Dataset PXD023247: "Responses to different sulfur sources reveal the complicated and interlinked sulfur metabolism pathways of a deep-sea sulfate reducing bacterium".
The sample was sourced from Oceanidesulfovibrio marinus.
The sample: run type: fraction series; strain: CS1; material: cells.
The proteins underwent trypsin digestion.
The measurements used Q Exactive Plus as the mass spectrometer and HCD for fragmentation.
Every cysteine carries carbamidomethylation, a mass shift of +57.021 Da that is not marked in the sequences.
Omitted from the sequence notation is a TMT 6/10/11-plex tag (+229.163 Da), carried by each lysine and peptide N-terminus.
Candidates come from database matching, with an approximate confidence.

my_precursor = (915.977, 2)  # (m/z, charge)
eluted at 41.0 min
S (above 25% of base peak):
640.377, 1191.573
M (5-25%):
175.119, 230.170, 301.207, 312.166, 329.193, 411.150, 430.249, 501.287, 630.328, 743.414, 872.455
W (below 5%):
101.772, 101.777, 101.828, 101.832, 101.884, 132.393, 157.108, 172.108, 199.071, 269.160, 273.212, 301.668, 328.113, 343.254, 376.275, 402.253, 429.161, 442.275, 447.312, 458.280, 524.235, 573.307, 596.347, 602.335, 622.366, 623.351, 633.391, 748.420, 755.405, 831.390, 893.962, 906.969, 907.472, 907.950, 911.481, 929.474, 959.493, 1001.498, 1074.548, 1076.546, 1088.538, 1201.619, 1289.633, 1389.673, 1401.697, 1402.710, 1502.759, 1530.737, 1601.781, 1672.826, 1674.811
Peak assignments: 175.119: y1 +R, 329.193: y3 +PG, 442.275: y4 +L, 640.377: y6 +PT, 755.405: y7 +D, 959.493: y9 +GF, 1088.538: y10 +E, 1201.619: y11 +L, 1401.697: y13 +AE, 1530.737: y14 +E, 301.207: b1 +A, 430.249: b2 +E, 501.287: b3 +A, 630.328: b4 +E, 743.414: b5 +L, 872.455: b6 +E, 929.474: b7 +G, 1076.546: b8 +F, 1191.573: b9 +D, 1389.673: b11 +PT, 1502.759: b12 +L, 157.108: y1-H2O, 312.166: y3-NH3, 622.366: y6-H2O, 623.351: y6-NH3, 273.212: a1, 402.253: a2, 602.335: a4, 906.969: p-H2O 2+, 230.170: whole tag, 1402.710: y13 isotope
Ranking:
#1 AEAELEGFDPTLPGR	firm
Modified residues: only the fixed ones; Theoretical neutral mass: 1829.9362 Da; Cleavages seen: 12 of 14; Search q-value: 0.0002; From protein: Phenylalanine--tRNA ligase alpha subunit (pheS, A0ABX6NIE3); Location: 89-103; Order taken from the database: P10-T11, P13-G14